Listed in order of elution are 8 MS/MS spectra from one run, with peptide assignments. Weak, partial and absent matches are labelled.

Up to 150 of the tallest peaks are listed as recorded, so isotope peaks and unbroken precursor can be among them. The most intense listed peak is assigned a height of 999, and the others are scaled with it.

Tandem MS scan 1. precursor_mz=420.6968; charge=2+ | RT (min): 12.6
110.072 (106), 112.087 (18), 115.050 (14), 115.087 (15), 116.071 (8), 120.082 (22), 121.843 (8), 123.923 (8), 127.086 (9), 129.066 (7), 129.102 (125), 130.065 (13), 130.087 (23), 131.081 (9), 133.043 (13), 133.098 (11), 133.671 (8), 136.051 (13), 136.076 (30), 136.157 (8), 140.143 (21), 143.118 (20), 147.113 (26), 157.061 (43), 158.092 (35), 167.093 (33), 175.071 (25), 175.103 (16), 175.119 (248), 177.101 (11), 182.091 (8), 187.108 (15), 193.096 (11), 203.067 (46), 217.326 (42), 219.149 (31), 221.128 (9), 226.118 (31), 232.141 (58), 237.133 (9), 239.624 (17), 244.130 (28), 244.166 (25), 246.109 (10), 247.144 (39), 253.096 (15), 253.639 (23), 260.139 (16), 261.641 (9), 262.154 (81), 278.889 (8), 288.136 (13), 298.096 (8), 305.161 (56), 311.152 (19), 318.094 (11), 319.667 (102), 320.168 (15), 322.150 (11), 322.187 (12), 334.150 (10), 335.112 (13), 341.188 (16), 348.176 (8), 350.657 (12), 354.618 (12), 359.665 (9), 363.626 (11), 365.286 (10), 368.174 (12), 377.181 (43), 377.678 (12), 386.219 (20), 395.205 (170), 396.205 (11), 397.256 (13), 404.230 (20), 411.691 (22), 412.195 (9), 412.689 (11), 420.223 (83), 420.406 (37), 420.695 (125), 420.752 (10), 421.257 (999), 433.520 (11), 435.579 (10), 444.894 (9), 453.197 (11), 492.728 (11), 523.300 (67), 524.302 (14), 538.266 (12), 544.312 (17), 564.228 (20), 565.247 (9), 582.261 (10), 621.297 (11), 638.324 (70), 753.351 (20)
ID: SDDKYGR
Confidence in the match: 99%
Theoretical neutral mass: 839.3773 Da; Cleavages seen: 6 of 6; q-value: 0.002; Organism: Homo sapiens; Observed mass: 839.379 Da
What each peak is: imm(R-NH3) = 112.09; imm(Y) = 136.08; y1-NH3+ = 158.09; a2+ = 175.07; y1+ = 175.12; b2+ = 203.07; y2+ = 232.14; int(DK) = 244.13; y4-NH3++ = 253.64; y4++ = 262.15; y5-NH3++ = 311.15; b3+ = 318.09; y5++ = 319.67; y5++ M+1 = 320.17; y6-H2O++ = 368.17; y6++ = 377.18; y3+ = 395.21; y3+ M+1 = 396.21; precursor-H2O++ = 411.69; precursor-H2O++ M+1 = 412.20; precursor++ = 420.70; y4+ = 523.30; y4+ M+1 = 524.30; y5-NH3+ = 621.30; y5+ = 638.32; y6+ = 753.35

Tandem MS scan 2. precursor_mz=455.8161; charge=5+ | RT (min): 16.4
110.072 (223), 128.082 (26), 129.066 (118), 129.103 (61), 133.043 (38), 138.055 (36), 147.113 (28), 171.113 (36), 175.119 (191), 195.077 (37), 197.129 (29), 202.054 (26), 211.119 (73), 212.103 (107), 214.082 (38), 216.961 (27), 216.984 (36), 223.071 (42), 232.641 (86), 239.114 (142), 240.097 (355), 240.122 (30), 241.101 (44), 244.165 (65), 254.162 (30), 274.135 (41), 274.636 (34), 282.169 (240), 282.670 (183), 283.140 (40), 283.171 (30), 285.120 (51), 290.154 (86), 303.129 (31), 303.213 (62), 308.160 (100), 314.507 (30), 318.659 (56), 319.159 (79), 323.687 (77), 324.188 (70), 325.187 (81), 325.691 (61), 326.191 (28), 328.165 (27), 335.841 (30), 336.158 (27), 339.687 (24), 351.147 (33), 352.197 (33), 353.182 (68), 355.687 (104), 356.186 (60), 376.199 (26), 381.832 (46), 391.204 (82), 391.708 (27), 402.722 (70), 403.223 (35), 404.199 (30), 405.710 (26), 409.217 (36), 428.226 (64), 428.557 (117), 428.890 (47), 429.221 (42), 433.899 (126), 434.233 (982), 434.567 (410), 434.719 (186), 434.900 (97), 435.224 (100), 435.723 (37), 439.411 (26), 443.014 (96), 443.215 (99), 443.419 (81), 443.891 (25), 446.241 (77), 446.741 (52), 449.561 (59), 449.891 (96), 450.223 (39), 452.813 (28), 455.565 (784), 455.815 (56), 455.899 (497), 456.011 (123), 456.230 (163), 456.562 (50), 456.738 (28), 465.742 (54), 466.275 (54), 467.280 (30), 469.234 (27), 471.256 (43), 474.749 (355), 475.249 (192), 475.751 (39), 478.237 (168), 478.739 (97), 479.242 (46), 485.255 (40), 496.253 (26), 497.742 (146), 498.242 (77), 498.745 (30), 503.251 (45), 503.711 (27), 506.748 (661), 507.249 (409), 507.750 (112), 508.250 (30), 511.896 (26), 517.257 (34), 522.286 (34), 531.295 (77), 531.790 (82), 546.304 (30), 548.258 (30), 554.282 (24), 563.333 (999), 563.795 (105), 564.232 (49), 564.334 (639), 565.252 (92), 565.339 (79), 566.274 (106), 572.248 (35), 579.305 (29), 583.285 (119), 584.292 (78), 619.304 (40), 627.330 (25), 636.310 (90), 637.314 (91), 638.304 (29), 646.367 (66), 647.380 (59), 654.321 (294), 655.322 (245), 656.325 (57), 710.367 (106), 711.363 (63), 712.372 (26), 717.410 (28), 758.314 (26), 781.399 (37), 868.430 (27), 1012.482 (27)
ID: LRH(+57.02)DVM(+15.99)AHVHTFGHC(+57.02)C(+57.02)PK
Confidence in the match: 30%
Observed mass: 2274.044 Da
What each peak is: imm(H) = 110.07; y1-H2O+ = 129.10; imm(C(cam)) = 133.04; y1+ = 147.11; b3++ = 232.64; y2+ = 244.17; b4++ = 290.15; b5++ = 339.69; y5++ = 351.15; y9+++ = 381.83; y3+ = 404.20; precursor-CH4SO^5 = 443.01; precursor-CH4SO^5 M+1 = 443.22; precursor-CH4SO^5 M+2 = 443.42; precursor^5 = 455.82; precursor^5 M+1 = 456.01; y8++ = 503.71; b8++ = 517.26; y4+ = 564.23; y9++ = 572.25; b4+ = 579.31; y6+ = 758.31

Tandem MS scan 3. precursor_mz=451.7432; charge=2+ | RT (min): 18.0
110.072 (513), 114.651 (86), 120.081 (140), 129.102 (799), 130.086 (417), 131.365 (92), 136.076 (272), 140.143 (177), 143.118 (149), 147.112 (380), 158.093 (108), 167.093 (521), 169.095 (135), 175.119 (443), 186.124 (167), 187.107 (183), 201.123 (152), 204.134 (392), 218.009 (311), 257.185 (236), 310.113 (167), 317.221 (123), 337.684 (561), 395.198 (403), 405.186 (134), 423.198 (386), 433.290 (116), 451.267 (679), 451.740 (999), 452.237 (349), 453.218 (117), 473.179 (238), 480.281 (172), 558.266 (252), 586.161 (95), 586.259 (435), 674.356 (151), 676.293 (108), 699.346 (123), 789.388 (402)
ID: IDH(+57.02)YLGK
Confidence in the match: 75%
Observed mass: 901.472 Da
What each peak is: imm(H) = 110.07; y1-H2O+ = 129.10; y1-NH3+ = 130.09; imm(Y) = 136.08; y1+ = 147.11; y2-H2O+ = 186.12; y2-NH3+ = 187.11; a2+ = 201.12; y2+ = 204.13; int(DH(+57.02)) = 310.11; y3+ = 317.22; y5++ = 337.68; y6++ = 395.20; b3-H2O+ = 405.19; b3+ = 423.20; precursor++ = 451.74; precursor++ M+1 = 452.24; int(DH(+57.02)Y) = 473.18; y4+ = 480.28; a4+ = 558.27; b4+ = 586.26; y5+ = 674.36; b5+ = 699.35; y6+ = 789.39

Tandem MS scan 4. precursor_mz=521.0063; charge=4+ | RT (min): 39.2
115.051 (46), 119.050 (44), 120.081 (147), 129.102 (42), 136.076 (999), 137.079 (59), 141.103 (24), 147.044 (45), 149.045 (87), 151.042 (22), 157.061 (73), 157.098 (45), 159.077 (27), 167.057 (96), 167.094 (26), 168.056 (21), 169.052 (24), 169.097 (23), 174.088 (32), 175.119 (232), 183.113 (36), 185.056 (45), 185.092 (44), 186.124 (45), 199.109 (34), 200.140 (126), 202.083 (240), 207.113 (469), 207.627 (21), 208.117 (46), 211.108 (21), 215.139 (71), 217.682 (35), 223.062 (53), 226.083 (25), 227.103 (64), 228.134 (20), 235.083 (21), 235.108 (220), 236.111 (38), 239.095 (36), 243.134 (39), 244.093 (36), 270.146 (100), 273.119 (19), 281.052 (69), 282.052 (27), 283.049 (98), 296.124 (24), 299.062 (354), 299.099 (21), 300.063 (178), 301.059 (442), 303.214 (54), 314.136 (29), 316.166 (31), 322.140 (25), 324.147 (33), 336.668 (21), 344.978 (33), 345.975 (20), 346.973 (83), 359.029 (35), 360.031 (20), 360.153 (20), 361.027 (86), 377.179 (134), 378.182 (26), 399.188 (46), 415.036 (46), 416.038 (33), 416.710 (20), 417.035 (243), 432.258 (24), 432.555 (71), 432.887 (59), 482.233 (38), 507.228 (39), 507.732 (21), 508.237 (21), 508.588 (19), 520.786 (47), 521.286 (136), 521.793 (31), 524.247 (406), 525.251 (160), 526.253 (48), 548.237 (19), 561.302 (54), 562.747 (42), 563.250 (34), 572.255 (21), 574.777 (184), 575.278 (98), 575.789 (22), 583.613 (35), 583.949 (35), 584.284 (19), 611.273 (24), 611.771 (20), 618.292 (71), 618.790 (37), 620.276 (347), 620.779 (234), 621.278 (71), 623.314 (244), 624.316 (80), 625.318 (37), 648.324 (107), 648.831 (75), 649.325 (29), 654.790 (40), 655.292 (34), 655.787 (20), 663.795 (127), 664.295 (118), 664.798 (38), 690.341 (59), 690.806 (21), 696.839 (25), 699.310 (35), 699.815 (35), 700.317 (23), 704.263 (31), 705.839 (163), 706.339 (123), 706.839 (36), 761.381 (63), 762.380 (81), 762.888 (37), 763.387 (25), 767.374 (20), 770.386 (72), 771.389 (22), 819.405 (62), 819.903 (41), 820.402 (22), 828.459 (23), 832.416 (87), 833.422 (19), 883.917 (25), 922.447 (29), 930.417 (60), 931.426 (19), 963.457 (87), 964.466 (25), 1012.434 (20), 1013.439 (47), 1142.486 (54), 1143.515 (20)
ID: SNLENIDFK(+57.02)MAAEEEKR
Confidence in the match: 70%
Observed mass: 2079.996 Da
What each peak is: imm(F) = 120.08; a2+ = 174.09; y1+ = 175.12; b2-NH3+ = 185.06; b2+ = 202.08; y3-H2O++ = 207.63; y2+ = 303.21; y5-H2O++ = 336.67; y7++ = 416.71; y3+ = 432.26; y10+++ = 432.56; y10+++ M+1 = 432.89; y8++ = 482.23; y12+++ = 508.59; y4+ = 561.30; y10++ = 648.32; y10++ M+1 = 648.83; y5+ = 690.34; y11-H2O++ = 696.84; y11++ = 705.84; y11++ M+1 = 706.34; y11++ M+2 = 706.84; y6+ = 761.38; y12++ = 762.38; y12++ M+1 = 762.89; y12++ M+2 = 763.39; y13++ = 819.41; y13++ M+1 = 819.90; y13++ M+2 = 820.40; y7+ = 832.42; y7+ M+1 = 833.42; y14++ = 883.92; y8+ = 963.46; y8+ M+1 = 964.47

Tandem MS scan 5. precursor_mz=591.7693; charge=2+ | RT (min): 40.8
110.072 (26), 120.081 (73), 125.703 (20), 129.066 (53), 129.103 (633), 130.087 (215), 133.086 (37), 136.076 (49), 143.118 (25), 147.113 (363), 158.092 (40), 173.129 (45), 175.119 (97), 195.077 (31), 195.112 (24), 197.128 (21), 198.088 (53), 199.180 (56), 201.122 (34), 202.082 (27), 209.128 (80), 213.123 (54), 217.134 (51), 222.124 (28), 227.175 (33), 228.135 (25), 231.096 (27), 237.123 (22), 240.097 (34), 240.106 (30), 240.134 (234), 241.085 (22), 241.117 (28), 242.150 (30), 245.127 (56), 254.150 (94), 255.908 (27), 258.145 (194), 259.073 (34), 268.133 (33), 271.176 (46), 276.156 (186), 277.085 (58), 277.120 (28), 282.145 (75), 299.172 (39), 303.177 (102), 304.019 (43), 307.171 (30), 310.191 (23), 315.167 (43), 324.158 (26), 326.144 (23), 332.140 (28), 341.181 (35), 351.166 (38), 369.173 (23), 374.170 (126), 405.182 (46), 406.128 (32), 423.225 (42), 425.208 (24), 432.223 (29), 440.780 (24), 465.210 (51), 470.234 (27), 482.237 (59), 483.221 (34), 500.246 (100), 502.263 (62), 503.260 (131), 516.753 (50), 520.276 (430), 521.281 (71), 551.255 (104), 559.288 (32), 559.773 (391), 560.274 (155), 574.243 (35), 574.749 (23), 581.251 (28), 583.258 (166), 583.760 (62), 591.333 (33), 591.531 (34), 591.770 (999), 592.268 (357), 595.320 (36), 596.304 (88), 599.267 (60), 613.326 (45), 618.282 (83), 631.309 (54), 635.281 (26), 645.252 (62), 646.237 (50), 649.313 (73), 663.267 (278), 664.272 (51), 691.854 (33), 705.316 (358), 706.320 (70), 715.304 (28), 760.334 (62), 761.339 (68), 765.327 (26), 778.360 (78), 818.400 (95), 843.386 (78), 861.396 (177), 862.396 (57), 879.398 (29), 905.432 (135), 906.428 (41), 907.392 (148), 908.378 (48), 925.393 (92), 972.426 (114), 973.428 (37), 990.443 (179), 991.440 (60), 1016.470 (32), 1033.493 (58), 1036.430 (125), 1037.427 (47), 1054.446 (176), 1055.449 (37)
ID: KEM(+15.99)EEPFEK
Confidence in the match: 90%
Theoretical neutral mass: 1181.5274 Da; Cleavages seen: 8 of 8; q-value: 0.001; Organism: Homo sapiens; Observed mass: 1181.524 Da
What each peak is: imm(F) = 120.08; y1-H2O+ = 129.10; y1-NH3+ = 130.09; y1+ = 147.11; b2-H2O+ = 240.13; b2-NH3+ = 241.12; b2+ = 258.15; y2+ = 276.16; b5++ = 332.14; b3-CH4SO+ = 341.18; int(EPF) = 374.17; b3+ = 405.18; int(EM(+15.99)E) = 406.13; y3+ = 423.23; y4-H2O+ = 502.26; y4-NH3+ = 503.26; y4+ = 520.28; y4+ M+1 = 521.28; precursor-CH4SO++ = 559.77; precursor-CH4SO++ M+1 = 560.27; precursor-NH3++ = 583.26; precursor-NH3++ M+1 = 583.76; precursor++ = 591.77; precursor++ M+1 = 592.27; b5-CH4SO+ = 599.27; y5-H2O+ = 631.31; b5-H2O+ = 645.25; b5-NH3+ = 646.24; y5+ = 649.31; b5+ = 663.27; b5+ M+1 = 664.27; y6-NH3+ = 761.34; y6+ = 778.36; b7-CH4SO+ = 843.39; y7-CH4SO+ = 861.40; y7-CH4SO+ M+1 = 862.40; a7+ = 879.40; b7+ = 907.39; y7-NH3+ = 908.38; y7+ = 925.39; b8-CH4SO+ = 972.43; b8-CH4SO+ M+1 = 973.43; y8-CH4SO+ = 990.44; y8-CH4SO+ M+1 = 991.44; b8+ = 1036.43; b8+ M+1 = 1037.43; y8+ = 1054.45; y8+ M+1 = 1055.45

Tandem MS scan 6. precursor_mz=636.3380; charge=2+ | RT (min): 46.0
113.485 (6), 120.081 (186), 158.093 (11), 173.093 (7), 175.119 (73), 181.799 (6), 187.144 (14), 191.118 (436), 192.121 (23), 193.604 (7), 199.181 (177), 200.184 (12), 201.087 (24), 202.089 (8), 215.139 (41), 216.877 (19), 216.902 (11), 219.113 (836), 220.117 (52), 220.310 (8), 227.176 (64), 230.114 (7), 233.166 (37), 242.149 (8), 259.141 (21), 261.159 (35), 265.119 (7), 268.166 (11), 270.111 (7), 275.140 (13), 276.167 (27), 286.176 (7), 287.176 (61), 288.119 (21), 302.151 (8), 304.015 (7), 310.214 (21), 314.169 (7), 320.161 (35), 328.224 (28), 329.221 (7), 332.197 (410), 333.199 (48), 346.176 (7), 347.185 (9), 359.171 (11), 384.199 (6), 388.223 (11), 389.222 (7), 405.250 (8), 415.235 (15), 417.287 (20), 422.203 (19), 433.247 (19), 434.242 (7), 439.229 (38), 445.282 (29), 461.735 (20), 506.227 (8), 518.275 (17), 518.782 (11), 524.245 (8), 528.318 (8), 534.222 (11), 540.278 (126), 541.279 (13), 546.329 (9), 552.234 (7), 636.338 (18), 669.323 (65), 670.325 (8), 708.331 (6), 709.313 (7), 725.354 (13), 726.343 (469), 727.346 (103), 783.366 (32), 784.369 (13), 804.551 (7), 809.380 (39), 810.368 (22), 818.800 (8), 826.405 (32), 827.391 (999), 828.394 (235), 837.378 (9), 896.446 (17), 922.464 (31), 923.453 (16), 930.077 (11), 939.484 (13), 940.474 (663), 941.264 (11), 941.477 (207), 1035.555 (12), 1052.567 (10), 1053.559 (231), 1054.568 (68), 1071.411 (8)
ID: AFIITGQ(+0.98)TYTR
Confidence in the match: 99%
Theoretical neutral mass: 1270.6558 Da; Cleavages seen: 9 of 10; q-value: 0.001; Organism: Homo sapiens; Observed mass: 1270.661 Da
What each peak is: imm(F) = 120.08; y1-NH3+ = 158.09; y1+ = 175.12; int(IT-CO) = 187.14; a2+ = 191.12; a2+ M+1 = 192.12; int(II-CO) = 199.18; int(II-CO) M+1 = 200.18; int(IT) = 215.14; b2+ = 219.11; b2+ M+1 = 220.12; int(II) = 227.18; int(FI-CO) = 233.17; y2-NH3+ = 259.14; int(FI) = 261.16; int(TY) = 265.12; int(TGQ(+0.98)-H2O) = 270.11; y2+ = 276.17; int(TGQ(+0.98)) = 288.12; int(IIT-H2O) = 310.21; int(IIT) = 328.22; b3+ = 332.20; b3+ M+1 = 333.20; a4+ = 417.29; y3-NH3+ = 422.20; y3+ = 439.23; b4+ = 445.28; y8-H2O++ = 461.74; y9-H2O++ = 518.28; y9-H2O++ M+1 = 518.78; b5-H2O+ = 528.32; y4+ = 540.28; y4+ M+1 = 541.28; b5+ = 546.33; precursor++ = 636.34; y5+ = 669.32; y5+ M+1 = 670.33; y6-H2O+ = 708.33; y6-NH3+ = 709.31; y6+ = 726.34; y6+ M+1 = 727.35; y7-H2O+ = 809.38; y7-NH3+ = 810.37; y7+ = 827.39; y7+ M+1 = 828.39; y8-H2O+ = 922.46; y8-NH3+ = 923.45; y8+ = 940.47; y8+ M+1 = 941.48; y9-H2O+ = 1035.56; y9+ = 1053.56; y9+ M+1 = 1054.57

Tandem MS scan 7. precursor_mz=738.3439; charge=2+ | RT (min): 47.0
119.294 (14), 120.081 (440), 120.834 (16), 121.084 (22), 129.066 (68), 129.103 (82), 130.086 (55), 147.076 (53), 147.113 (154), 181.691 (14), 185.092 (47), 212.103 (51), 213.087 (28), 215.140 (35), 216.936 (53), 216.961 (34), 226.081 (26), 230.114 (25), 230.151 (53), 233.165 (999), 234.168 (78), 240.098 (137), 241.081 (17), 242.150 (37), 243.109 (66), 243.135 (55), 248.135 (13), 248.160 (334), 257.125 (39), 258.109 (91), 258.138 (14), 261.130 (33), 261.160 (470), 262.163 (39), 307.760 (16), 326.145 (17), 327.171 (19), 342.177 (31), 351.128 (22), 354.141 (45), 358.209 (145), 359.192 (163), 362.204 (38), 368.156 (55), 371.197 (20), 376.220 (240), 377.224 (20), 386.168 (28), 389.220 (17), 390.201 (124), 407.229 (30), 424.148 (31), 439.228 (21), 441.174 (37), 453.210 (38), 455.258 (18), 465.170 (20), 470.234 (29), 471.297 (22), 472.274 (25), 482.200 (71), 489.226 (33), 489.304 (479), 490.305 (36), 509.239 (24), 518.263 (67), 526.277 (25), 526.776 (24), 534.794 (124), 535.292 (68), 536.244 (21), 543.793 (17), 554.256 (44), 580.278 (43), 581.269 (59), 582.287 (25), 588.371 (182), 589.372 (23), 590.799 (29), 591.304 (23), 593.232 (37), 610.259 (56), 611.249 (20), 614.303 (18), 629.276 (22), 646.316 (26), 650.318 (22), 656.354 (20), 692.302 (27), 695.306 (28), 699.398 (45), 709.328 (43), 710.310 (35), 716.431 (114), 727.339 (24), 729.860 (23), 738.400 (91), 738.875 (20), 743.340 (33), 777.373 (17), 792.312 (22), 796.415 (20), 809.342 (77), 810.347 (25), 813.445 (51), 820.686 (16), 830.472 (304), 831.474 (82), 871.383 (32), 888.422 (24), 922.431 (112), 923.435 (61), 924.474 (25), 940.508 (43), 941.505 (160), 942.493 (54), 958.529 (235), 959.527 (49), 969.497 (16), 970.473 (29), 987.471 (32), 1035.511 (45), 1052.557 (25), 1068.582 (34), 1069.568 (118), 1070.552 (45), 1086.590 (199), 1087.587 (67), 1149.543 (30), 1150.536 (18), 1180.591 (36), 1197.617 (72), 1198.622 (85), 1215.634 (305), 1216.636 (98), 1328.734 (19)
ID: DPNNLLNDW(+31.99)SQK
Confidence in the match: 40%
Observed mass: 1474.673 Da
What each peak is: y1-H2O+ = 129.10; y1-NH3+ = 130.09; y1+ = 147.11; a2+ = 185.09; b2+ = 213.09; y3+ = 362.20; b4-NH3+ = 424.15; b4+ = 441.17; y7-NH3++ = 453.21; y8++ = 518.26; b5-H2O+ = 536.24; b5+ = 554.26; y4+ = 580.28; b6-NH3+ = 650.32; y5+ = 695.31; y6-NH3+ = 792.31; y6+ = 809.34; y6+ M+1 = 810.35; y7+ = 922.43; y7+ M+1 = 923.44; y8+ = 1035.51; y9+ = 1149.54

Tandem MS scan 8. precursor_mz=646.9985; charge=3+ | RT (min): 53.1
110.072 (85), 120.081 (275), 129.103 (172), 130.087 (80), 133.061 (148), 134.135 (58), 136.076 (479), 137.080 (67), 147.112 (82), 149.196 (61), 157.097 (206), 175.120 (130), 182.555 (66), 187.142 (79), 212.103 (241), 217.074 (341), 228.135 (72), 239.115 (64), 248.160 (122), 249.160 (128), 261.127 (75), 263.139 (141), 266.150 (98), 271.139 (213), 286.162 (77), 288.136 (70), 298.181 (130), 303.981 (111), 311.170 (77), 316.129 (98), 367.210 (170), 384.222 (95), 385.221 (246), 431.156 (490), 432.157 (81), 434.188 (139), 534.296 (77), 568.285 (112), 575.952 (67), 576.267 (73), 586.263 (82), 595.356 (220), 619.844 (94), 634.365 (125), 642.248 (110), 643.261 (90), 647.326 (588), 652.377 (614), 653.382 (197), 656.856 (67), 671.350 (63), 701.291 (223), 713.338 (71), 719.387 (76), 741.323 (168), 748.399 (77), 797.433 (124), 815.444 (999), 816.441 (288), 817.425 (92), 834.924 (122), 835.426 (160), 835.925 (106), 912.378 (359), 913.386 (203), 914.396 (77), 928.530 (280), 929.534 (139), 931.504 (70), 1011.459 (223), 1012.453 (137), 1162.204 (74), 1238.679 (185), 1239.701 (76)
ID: VGNPW(+31.99)DPNVLYGPLHTK
Confidence in the match: 85%
Theoretical neutral mass: 1937.9636 Da; Cleavages seen: 12 of 16; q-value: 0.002; Organism: Homo sapiens; Observed mass: 1937.974 Da
What each peak is: imm(H) = 110.07; a2+ = 129.10; y1-NH3+ = 130.09; imm(Y) = 136.08; imm(Y) M+1 = 137.08; y1+ = 147.11; b2+ = 157.10; int(NP) = 212.10; int(HT) = 239.12; y2+ = 248.16; b3+ = 271.14; int(PW(+31.99)-CO) = 288.14; y5++ = 298.18; int(PNV) = 311.17; int(PW(+31.99)) = 316.13; y3-H2O+ = 367.21; y3+ = 385.22; int(PW(+31.99)D) = 431.16; int(PW(+31.99)D) M+1 = 432.16; b5+ = 586.26; y5+ = 595.36; y11++ = 619.84; y6-H2O+ = 634.37; int(PW(+31.99)DPN) = 642.25; y6+ = 652.38; y6+ M+1 = 653.38; b6+ = 701.29; int(PW(+31.99)DPNV) = 741.32; y7-H2O+ = 797.43; y7+ = 815.44; y7+ M+1 = 816.44; y14++ = 834.92; y14++ M+1 = 835.43; y14++ M+2 = 835.93; b8+ = 912.38; b8+ M+1 = 913.39; b8+ M+2 = 914.40; y8+ = 928.53; y8+ M+1 = 929.53; b9+ = 1011.46; b9+ M+1 = 1012.45; y11+ = 1238.68

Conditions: Species: Homo sapiens. Enzyme: trypsin. Note that the data were acquired on Q Exactive with HCD fragmentation.